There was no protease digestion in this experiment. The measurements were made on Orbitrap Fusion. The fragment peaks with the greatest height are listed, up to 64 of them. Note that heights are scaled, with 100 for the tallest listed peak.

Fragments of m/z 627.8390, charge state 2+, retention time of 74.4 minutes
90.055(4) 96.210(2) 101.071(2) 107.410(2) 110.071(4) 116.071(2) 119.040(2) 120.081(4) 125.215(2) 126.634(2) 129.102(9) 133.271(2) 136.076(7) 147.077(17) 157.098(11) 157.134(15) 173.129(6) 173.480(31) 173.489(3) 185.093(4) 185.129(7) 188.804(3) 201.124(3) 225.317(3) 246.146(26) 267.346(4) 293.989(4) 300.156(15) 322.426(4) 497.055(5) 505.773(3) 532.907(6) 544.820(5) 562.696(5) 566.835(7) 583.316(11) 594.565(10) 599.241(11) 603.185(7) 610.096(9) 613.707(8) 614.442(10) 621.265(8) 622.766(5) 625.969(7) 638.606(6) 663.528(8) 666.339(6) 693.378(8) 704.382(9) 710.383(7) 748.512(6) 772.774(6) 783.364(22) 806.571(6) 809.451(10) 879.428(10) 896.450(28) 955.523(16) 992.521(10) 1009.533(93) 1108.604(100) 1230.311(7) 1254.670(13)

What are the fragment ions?
90.055: y1 +A
147.077: y2 +G
246.146: y3 +V
955.523: y10
185.129: b2 +AL
300.156: b3 +D
783.364: b8
896.450: b9 +L
1009.533: b10 +I
1108.604: b11 +V
879.428: b9-17
157.134: a2
1254.670: p
129.102: internal VG-28
157.098: internal VG
185.093: internal PS
101.071: Q immonium

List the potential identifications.
ALDPSGNQLIVGA (confidence 0.99)

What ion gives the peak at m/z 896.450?
The signal at m/z 896.450 corresponds to b9, namely the first 9 residues (ALDPSGNQL), charge 1+.

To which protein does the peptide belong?
Semaphorin-5B (SEMA5B, Q9P283), residues 130 to 142.

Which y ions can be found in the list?
y1, y2, y3 and y10.